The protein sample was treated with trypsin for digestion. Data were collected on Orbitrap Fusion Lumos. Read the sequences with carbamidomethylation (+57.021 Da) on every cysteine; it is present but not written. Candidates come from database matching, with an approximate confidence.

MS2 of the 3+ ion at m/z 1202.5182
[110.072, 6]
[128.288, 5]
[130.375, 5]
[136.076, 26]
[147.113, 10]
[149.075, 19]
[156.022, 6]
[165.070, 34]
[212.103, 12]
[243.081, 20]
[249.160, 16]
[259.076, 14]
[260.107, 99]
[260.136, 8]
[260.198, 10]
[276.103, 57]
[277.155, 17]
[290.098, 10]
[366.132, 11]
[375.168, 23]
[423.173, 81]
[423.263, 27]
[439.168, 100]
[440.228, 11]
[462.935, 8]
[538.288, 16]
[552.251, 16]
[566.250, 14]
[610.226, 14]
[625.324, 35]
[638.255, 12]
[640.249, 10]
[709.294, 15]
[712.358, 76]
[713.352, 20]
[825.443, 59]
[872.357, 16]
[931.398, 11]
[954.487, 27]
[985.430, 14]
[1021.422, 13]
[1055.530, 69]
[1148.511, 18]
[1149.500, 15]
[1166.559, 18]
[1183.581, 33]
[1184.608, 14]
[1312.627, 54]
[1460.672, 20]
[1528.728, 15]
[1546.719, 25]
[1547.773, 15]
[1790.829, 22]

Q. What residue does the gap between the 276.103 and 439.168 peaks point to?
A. A residue mass of 163.063, that of tyrosine (Y), matches the observed gap of 163.065.

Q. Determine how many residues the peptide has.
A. 30 residues.

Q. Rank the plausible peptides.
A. M(ox)QYLYADGDNHVFMDNESFEQTELSSDYLK [strong, 90%]; else MQYLYADGDNHVFM(ox)DNESFEQTELSSDYLK [very weak, 5%]

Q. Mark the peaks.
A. 439.168 -> b3, 712.358 -> y6, 1055.530 -> y9, 825.443 -> y7, 276.103 -> b2, 1312.627 -> y11, 625.324 -> y5, 1183.581 -> y10, 954.487 -> y8, 423.263 -> y3, 136.076 -> Imm-Y, 1546.719 -> y13, 375.168 -> b3-CH4SO, 1166.559 -> y10-NH3, 277.155 -> int. YL, 249.160 -> int. YL-CO, 552.251 -> b4, 538.288 -> y4, 1528.728 -> y13-H2O, 259.076 -> b2-NH3, 1021.422 -> b17-H2O++, 212.103 -> b2-CH4SO, 366.132 -> int. SDY, 147.113 -> y1, 260.198 -> y2, 290.098 -> int. SSD, 110.072 -> Imm-H

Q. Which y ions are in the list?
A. y1, y2, y3, y4, y5, y6, y7, y8, y9, y10, y11 and y13.